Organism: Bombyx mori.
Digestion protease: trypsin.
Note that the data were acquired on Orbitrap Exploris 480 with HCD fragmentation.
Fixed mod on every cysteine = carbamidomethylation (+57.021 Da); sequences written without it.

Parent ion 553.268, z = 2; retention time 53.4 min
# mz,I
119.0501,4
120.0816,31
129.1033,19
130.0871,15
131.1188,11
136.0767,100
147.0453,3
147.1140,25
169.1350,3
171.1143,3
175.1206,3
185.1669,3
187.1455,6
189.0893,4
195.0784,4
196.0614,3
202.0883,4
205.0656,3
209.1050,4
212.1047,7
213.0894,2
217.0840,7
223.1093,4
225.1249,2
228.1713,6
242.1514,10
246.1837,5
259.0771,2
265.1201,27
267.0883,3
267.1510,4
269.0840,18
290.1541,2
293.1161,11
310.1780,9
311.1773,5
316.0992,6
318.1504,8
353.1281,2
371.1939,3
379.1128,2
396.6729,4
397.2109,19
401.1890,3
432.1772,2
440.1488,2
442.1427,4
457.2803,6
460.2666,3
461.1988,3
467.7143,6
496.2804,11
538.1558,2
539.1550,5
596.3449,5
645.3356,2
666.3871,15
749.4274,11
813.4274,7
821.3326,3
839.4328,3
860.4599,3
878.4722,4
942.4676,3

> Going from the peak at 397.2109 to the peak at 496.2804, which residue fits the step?
Observed difference: 99.0695. Matching residue: valine (V). Residue mass: 99.0684.

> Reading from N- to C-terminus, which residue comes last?
It is lysine (K).

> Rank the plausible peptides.
YEM(ox)GLVSYK [99%]

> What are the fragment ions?
147.11 = y_1, 310.18 = y_2, 397.21 = y_3, 496.28 = y_4, 666.39 = y_6, 813.43 = y_7, 942.47 = y_8, 293.12 = b_2, 440.15 = b_3, 129.10 = y_1-H2O, 130.09 = y_1-NH3, 749.43 = y_7-CH4SO, 878.47 = y_8-CH4SO, 265.12 = a_2, 171.11 = internal-GL, 205.07 = internal-M(ox)G, 318.15 = internal-M(ox)GL, 136.08 = Imm-Y

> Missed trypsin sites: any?
Zero missed sites.